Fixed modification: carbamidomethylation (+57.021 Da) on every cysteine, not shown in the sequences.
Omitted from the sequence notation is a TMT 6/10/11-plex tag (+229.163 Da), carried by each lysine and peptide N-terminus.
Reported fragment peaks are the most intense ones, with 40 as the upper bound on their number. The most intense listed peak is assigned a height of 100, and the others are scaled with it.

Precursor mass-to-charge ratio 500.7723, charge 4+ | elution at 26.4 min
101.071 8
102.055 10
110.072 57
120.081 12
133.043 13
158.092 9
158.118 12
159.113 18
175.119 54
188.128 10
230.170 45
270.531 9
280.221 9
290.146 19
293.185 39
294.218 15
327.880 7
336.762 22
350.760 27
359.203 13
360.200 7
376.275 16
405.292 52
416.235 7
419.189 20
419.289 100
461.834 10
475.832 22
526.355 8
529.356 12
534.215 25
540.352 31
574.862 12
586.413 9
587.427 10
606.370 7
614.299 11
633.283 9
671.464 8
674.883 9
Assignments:
y1 +R	175.119
y2 +D	290.146
y3 +E	419.189
y4 +D	534.215
y5 +V	633.283
b1 +K	587.427
b1^2	294.218
b2^2 +I	350.760
b3^2 +H	419.289
b4^2 +L	475.832
b5^2 +E	540.352
y1-17	158.092
immonium Q	101.071
immonium E	102.055
immonium H	110.072
immonium C(cam)	133.043
cleaved tag	230.170
Top hit: KIHLECQVDEDR
Confidence: very strong
Alternatives: none
Modified residues: only the fixed ones | Calculated mass: 1999.0563 Da | Backbone bonds with an ion: 10 of 11 | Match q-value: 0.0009 | Protein: Titin (Ttn, A2ASS6) | Residues: 4548-4559 | Organism: Mus musculus | Order taken from the database: C6-Q7

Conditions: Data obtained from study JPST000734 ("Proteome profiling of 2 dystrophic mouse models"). Sample: Mus musculus. The sample: strain: C57BL/6 background; material: tibialis anterior muscle; health: mixed: healthy and Duchenne muscular dystrophy models; multiplexed genotypes: wild type, mdx, mdx52 (3 mice each); fraction: IEF fraction 72. Proteins were digested with trypsin. Fragmentation by HCD; spectra measured on Q Exactive.